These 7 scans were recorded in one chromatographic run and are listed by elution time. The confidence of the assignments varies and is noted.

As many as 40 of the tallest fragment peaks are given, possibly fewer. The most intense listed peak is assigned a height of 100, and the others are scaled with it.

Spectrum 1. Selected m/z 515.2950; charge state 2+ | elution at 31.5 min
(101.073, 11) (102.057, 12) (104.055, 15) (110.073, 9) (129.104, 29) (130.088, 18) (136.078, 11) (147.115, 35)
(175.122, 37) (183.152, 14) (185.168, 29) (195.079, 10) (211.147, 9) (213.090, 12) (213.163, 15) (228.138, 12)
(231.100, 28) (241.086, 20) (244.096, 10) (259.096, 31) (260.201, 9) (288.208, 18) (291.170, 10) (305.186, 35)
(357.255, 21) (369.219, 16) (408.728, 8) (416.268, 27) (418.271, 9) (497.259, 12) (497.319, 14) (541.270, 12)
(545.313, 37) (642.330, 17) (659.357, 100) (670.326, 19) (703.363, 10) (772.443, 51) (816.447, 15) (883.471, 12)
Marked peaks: no assignments
Possible peptides: no peptide assigned

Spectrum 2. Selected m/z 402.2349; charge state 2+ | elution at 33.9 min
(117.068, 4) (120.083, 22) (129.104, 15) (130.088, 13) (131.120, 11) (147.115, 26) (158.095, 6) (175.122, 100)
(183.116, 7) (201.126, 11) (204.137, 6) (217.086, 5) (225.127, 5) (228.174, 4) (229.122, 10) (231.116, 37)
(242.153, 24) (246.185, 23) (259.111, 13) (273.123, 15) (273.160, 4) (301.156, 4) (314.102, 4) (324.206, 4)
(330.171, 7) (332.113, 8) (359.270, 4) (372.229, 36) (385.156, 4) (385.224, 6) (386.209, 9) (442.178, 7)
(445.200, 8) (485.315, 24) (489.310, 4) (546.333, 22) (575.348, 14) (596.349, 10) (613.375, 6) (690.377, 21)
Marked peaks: 147.115 [y1], 246.185 [y2], 359.270 [y3], 575.348 [y5], 690.377 [y6], 229.122 [b2], 445.200 [b4], 129.104 [y1-H2O], 130.088 [y1-NH3], 228.174 [y2-H2O], 201.126 [a2], 314.102 [DSE-H2O internal], 330.171 [SEL internal], 332.113 [DSE internal]
Possible peptides:
  LDSELVK, probability 0.85

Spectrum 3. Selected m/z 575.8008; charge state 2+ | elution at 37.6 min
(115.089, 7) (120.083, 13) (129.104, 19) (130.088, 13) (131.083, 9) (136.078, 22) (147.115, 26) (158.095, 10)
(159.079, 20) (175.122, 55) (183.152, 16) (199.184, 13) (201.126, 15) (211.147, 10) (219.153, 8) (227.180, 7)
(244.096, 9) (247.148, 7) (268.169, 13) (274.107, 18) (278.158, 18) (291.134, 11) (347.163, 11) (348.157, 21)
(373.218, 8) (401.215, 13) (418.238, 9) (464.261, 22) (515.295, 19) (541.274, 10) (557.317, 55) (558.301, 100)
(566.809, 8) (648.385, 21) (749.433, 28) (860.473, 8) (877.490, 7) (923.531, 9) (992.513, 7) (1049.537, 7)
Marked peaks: no assignments
Possible peptides: unassigned

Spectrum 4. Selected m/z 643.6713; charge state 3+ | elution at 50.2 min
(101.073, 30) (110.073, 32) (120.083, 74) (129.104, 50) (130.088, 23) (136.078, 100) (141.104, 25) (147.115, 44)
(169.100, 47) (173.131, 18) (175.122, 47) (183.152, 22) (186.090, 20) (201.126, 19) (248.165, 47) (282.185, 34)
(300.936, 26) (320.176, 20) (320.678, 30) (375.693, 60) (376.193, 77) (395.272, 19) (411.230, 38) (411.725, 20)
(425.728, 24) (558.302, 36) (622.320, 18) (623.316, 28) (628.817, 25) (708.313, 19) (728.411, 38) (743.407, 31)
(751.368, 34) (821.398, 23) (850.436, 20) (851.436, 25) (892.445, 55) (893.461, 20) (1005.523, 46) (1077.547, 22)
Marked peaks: no assignments
Possible peptides: no peptide assigned

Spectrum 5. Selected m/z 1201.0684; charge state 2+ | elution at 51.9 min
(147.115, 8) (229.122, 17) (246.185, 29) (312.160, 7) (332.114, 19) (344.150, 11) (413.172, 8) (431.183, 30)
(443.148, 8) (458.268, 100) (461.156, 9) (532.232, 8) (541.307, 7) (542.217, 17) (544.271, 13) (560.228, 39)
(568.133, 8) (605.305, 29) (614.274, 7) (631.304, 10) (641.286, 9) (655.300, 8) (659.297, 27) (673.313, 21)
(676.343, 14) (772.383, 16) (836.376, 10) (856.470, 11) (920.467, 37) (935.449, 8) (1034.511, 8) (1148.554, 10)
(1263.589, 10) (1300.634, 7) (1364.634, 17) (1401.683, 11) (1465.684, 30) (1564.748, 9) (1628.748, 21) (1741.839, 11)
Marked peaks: no assignments
Possible peptides: no reliable match

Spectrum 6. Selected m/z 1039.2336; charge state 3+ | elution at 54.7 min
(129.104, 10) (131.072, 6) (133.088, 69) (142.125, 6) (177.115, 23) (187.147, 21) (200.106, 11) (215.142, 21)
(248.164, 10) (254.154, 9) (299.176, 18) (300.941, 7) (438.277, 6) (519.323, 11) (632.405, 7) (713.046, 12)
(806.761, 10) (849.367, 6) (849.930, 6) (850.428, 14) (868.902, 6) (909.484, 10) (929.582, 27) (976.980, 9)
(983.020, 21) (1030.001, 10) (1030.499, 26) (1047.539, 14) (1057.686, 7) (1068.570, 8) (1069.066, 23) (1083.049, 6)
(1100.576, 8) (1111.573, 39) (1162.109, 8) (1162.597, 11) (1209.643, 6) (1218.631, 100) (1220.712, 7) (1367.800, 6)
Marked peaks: no assignments
Possible peptides: none found

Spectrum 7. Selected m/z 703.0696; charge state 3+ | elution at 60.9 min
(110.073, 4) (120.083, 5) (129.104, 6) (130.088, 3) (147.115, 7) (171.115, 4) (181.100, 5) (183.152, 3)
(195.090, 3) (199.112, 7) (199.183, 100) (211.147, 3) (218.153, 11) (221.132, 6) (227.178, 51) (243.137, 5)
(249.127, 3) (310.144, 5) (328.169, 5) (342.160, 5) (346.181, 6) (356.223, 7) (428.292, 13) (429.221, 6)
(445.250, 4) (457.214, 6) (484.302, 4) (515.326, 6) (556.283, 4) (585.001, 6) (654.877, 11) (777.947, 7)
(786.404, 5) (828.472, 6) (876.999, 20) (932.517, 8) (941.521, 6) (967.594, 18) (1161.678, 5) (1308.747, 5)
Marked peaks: no assignments
Possible peptides: unassigned

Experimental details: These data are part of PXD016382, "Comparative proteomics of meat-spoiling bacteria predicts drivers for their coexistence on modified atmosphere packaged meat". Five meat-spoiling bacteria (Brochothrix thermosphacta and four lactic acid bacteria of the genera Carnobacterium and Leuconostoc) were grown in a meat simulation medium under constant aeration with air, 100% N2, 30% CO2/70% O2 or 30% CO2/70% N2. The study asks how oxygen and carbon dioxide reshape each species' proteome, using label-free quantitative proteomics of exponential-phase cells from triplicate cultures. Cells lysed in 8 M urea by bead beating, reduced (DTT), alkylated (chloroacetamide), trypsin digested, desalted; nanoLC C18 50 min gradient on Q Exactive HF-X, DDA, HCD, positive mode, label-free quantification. Conditions of this sample: material: bacterial cells; medium: meat simulation medium; time: exponential growth phase. Digestion was done with trypsin. Precursors were fragmented using HCD; instrument: Q Exactive HF-X.